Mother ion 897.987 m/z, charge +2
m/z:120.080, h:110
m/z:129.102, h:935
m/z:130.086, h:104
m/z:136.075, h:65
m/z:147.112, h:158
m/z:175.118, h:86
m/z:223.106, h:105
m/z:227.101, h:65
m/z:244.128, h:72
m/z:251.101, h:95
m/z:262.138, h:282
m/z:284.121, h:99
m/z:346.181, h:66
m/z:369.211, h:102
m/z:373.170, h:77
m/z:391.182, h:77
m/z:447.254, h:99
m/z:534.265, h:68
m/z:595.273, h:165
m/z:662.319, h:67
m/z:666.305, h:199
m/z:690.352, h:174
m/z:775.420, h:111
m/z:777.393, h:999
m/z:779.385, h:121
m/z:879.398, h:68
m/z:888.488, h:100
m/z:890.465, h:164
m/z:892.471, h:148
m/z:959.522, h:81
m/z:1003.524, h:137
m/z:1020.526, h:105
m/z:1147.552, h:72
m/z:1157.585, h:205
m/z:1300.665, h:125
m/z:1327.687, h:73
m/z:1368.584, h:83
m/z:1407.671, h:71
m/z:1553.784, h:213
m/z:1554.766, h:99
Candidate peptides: {"LKPEGLHQLLAGFEDK": "99%"}
Modified residues: none
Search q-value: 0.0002
Protein match: Inosine triphosphate pyrophosphatase (Itpa, Q9D892)
Location: 95-110
Organism: Mus musculus
Observed mass: 1793.959 Da
Order not shown by the fragments: L1-K2, P3-E4, G5-L6, G12-F13
Identified fragments:
m/z:120.080, h:110, assignment:immonium F
m/z:129.102, h:935, assignment:y1-H2O
m/z:130.086, h:104, assignment:y1-NH3
m/z:136.075, h:65, assignment:n/a
m/z:147.112, h:158, assignment:y1
m/z:175.118, h:86, assignment:n/a
m/z:223.106, h:105, assignment:n/a
m/z:227.101, h:65, assignment:int(PE)
m/z:244.128, h:72, assignment:y2-H2O
m/z:251.101, h:95, assignment:n/a
m/z:262.138, h:282, assignment:y2
m/z:284.121, h:99, assignment:int(PEG)
m/z:346.181, h:66, assignment:n/a
m/z:369.211, h:102, assignment:n/a
m/z:373.170, h:77, assignment:y3-H2O
m/z:391.182, h:77, assignment:y3
m/z:447.254, h:99, assignment:n/a
m/z:534.265, h:68, assignment:int(PEGLH)
m/z:595.273, h:165, assignment:y5
m/z:662.319, h:67, assignment:int(PEGLHQ)
m/z:666.305, h:199, assignment:y6
m/z:690.352, h:174, assignment:n/a
m/z:775.420, h:111, assignment:n/a
m/z:777.393, h:999, assignment:y14²⁺
m/z:779.385, h:121, assignment:y7
m/z:879.398, h:68, assignment:n/a
m/z:888.488, h:100, assignment:n/a
m/z:890.465, h:164, assignment:n/a
m/z:892.471, h:148, assignment:y8
m/z:959.522, h:81, assignment:n/a
m/z:1003.524, h:137, assignment:n/a
m/z:1020.526, h:105, assignment:y9
m/z:1147.552, h:72, assignment:n/a
m/z:1157.585, h:205, assignment:y10
m/z:1300.665, h:125, assignment:n/a
m/z:1327.687, h:73, assignment:y12
m/z:1368.584, h:83, assignment:n/a
m/z:1407.671, h:71, assignment:n/a
m/z:1553.784, h:213, assignment:y14
m/z:1554.766, h:99, assignment:n/a

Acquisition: Sample from Mus musculus. Sample conditions: material: male germ cells; fraction: fraction 3. The protease here was trypsin. For these measurements the instrument was Q Exactive HF and fragmentation was done by HCD.